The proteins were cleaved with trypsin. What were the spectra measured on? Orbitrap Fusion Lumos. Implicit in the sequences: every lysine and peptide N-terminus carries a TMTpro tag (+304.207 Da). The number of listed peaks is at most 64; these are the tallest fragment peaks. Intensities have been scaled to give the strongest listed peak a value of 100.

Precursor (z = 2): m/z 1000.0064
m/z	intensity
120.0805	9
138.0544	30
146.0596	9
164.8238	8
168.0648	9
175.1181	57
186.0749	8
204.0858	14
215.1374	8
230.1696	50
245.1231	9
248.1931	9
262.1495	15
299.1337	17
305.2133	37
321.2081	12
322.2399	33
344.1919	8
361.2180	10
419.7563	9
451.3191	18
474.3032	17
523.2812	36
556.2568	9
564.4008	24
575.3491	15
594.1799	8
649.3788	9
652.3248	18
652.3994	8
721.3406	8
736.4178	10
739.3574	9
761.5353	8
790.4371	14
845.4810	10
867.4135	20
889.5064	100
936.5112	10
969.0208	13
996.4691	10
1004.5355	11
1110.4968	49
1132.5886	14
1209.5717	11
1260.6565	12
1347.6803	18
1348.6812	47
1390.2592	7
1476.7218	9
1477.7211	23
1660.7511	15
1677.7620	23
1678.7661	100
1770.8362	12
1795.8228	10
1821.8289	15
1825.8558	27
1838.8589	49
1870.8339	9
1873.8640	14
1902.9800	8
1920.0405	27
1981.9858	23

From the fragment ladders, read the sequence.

The precursor's neutral mass is 1997.998 Da, given m/z 1000.0064 and charge 2+.

y ladder, read from the C-terminal end, beginning with water plus a proton (19.018):
y1 175.1181: +156.1003 = R
y2 262.1495: +87.0314 = S
y3 361.2180: +99.0685 = V
y4 474.3032: +113.0852 = L/I
y5 575.3491: +101.0459 = T
y7 790.4371: +215.0880 = possibly N + T, or Q + S
y8 889.5064: +99.0693 = V
y9 1004.5355: +115.0291 = D
y10 1132.5886: +128.0531 = Q
y11 1260.6565: +128.0679 = Q
y12 1347.6803: +87.0238 = S
y13 1476.7218: +129.0415 = E
Last y ion to whole peptide (MH+): 522.28 = possibly A + M(+15.99), or M + S, after taking off the terminal +304.21

Beginning at a proton (1.007), read the b ions from the N-terminus:
b ion 523.2812: +522.2739 = possibly A + M(+15.99), or M + S, after taking off the terminal +304.21
b ion 652.3248: +129.0436 = E
b ion 739.3574: +87.0326 = S
b ion 867.4135: +128.0561 = Q
b ion 1110.4968: +243.0833 = possibly D + Q, or E + N, or G + W
b ion 1209.5717: +99.0749 = V

What the steps support is (522.2739 Da)ESQQDV(215.0880 Da)TLVSR; they leave the rest open. L stands for leucine or isoleucine, which have the same mass.

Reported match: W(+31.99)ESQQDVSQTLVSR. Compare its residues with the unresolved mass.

- (+304.21)-W(+31.99): calculated 522.276, observed 522.2739
- SQ: calculated 215.091, observed 215.0880
The peptide's calculated mass is 1997.998 Da.

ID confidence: probable
Peak annotations:
ion	m/z
y8	889.5064
y1	175.1181
b6	1110.4968
tag ion	305.2133
b1	523.2812
b4	867.4135
b2	652.3248
y12	1347.6803
y4	474.3032
y5	575.3491
y2	262.1495
y10	1132.5886
y7	790.4371
y11	1260.6565
y9	1004.5355
b7	1209.5717
y3	361.2180
b3	739.3574
y13	1476.7218
y2-NH3	245.1231
b3-H2O	721.3406
y3-NH3	344.1919